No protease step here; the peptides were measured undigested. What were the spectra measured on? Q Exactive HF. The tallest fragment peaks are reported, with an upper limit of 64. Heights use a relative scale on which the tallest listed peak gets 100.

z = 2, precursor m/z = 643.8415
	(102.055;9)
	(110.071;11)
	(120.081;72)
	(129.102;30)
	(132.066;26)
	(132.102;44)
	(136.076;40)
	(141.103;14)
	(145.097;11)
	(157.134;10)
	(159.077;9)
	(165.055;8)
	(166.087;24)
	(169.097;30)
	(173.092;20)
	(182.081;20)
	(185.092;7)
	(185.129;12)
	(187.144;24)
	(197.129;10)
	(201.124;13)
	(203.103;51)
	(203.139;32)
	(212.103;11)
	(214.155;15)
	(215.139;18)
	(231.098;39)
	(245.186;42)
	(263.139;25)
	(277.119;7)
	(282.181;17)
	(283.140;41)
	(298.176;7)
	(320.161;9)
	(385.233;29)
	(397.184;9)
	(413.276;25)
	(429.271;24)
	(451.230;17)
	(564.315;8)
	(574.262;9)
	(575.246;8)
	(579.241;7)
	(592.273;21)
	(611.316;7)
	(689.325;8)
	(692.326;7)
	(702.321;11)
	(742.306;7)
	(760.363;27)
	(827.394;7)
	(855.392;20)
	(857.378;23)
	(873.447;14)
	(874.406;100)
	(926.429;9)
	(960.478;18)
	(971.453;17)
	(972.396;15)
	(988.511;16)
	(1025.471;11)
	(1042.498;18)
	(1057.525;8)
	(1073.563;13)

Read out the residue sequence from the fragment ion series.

In neutral form, the 2+ precursor at m/z 643.8415 has a mass of 1285.668 Da.

We read the y series from the C-terminus, starting from water plus a proton (19.018):
y1 132.102: +113.084 = L/I
y2 245.186: +113.084 = L/I
y4 413.276: +168.090 = a gap consistent with A + P
Going from the last y ion to the whole peptide (MH+): 873.40 = a stretch of undetermined residues

b ions in order from the N-terminus, measured from a proton (1.007):
b2 173.092: +172.085 = a gap consistent with A + T
b3 320.161: +147.069 = F
b? 592.273: +272.112 = a stretch of undetermined residues
b? 689.325: +97.052 = P
b? 760.363: +71.038 = A
b? 874.406: +114.043 = N
b? 971.453: +97.047 = P
b? 1042.498: +71.045 = A
Gap between the last b ion and the whole peptide (MH+, less water): 226.17 = a gap consistent with L/I + L/I

Together the steps give {172.085}F{272.112}PANPALL, with each open stretch written as its mass. L is written for L/I.

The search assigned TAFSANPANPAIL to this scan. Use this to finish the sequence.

172.085 Da is TA, whose residues add up to 172.085.
272.112 Da is SAN, whose residues add up to 272.112.
The whole peptide comes to 1285.667 Da, against 1285.668 measured.

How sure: 99%
Fragment matches: immonium F at 120.081; y1 at 132.102; a2 at 145.097; b2 at 173.092; y2 at 245.186; int PAI at 282.181; int ANP at 283.140; b3 at 320.161; int NPAN at 397.184; y4 at 413.276; int PANPA at 451.230; int PANPAI at 564.315; b6-H2O at 574.262; b6-NH3 at 575.246; b6 at 592.273; b7 at 689.325; b8 at 760.363; b9-NH3 at 857.378; b9 at 874.406; b10 at 971.453; b11-NH3 at 1025.471; b11 at 1042.498